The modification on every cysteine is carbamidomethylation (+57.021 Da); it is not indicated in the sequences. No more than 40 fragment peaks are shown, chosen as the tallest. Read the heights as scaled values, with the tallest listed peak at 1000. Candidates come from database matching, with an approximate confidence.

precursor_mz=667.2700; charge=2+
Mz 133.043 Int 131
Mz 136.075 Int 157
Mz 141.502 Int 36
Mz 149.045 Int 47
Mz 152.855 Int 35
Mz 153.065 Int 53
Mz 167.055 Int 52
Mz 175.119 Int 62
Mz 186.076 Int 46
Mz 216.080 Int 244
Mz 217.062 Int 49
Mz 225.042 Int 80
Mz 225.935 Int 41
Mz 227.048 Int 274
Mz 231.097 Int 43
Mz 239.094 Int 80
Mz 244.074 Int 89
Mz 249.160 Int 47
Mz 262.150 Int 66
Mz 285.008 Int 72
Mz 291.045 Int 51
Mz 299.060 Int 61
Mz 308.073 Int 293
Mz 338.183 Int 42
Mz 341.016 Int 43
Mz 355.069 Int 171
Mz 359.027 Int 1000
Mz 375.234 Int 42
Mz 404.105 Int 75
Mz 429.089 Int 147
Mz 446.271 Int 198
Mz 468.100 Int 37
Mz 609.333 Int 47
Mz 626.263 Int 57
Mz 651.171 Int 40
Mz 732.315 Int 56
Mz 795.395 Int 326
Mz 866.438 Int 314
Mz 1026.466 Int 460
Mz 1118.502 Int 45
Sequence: CM(+15.99)CAEGYALSR, very strong
Formula: C52H84N16O19S3
Precursor error: -0.5 ppm
Matched intensity: 44%
Backbone bonds with an ion: 8 of 10
Observed mass: 1332.525 Da
Stretches of unproven order: C1-M2, E5-G6
Fragment annotation: 133.04 [a1]; 136.08 [Imm-Y]; 175.12 [y1]; 244.07 [b2-CH4SO]; 262.15 [y2]; 308.07 [b2]; 375.23 [y3]; 404.11 [b3-CH4SO]; 446.27 [y4]; 468.10 [b3]; 609.33 [y5]; 795.40 [y7]; 866.44 [y8]; 1026.47 [y9]

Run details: Species of origin: Homo sapiens. The sample: material: urine; clinical group: healthy; extract: protein fraction (ultrafiltration retentate, digested); fraction: fraction 3-5; method: LC-MS/MS, Q Exactive. The technique used to fragment the peptides was HCD.